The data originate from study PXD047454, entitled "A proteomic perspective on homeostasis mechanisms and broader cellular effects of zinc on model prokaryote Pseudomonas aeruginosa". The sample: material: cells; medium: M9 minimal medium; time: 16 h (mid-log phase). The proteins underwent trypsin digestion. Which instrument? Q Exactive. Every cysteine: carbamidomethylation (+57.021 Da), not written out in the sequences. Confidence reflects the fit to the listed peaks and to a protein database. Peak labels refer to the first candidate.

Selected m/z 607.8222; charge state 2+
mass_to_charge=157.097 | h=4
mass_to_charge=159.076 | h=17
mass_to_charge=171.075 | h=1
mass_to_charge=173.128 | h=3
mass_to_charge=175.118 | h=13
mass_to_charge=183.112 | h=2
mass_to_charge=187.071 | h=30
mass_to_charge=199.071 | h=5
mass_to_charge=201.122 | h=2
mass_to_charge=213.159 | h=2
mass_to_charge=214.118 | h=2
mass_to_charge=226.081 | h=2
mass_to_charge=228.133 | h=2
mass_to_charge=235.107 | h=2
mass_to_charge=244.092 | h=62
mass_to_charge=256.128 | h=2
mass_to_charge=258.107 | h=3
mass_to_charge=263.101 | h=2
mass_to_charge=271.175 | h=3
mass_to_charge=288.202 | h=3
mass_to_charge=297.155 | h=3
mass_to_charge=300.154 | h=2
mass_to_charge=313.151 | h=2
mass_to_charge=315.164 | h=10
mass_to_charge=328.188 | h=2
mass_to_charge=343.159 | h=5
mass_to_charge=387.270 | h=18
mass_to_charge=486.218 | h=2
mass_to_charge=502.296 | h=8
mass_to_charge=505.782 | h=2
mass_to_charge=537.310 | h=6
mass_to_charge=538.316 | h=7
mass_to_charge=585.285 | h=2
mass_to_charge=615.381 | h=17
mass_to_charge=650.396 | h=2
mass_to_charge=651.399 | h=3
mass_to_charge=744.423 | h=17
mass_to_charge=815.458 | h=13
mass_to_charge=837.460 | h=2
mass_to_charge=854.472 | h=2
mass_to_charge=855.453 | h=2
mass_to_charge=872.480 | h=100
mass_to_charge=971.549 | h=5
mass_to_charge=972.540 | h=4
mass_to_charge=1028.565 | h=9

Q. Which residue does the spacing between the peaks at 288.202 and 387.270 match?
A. The spacing comes out at 99.068. That corresponds to valine (V), residue mass 99.068.

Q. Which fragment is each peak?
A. y1 +R 175.118; y2 +L 288.202; y3 +V 387.270; y4 +D 502.296; y5 +L 615.381; y6 +E 744.423; y7 +A 815.458; y8 +G 872.480; y9 +V 971.549; y10 +G 1028.565; b2 +DA 187.071; b3 +G 244.092; b4 +V 343.159; y2-NH3 271.175; y8-H2O 854.472; y8-NH3 855.453; y10-H2O²⁺ 505.782; b3-H2O 226.081; a2 159.076; a4 315.164; GV internal 157.097; VL internal 213.159; GVG internal 214.118; AGV internal 228.133; GAE internal 258.107; LDV internal 328.188

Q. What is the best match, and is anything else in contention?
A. DAGVGAELDVLR
Confidence: 0.99
Could also be: nothing close

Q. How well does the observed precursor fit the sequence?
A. The m/z should be 607.8224 in theory, so the error is -0.3 ppm.

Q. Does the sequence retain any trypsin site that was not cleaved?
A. It has none.

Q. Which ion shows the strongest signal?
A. Assignment for m/z 872.480: y8, i.e. the last 8 residues (GAELDVLR), charge 1+.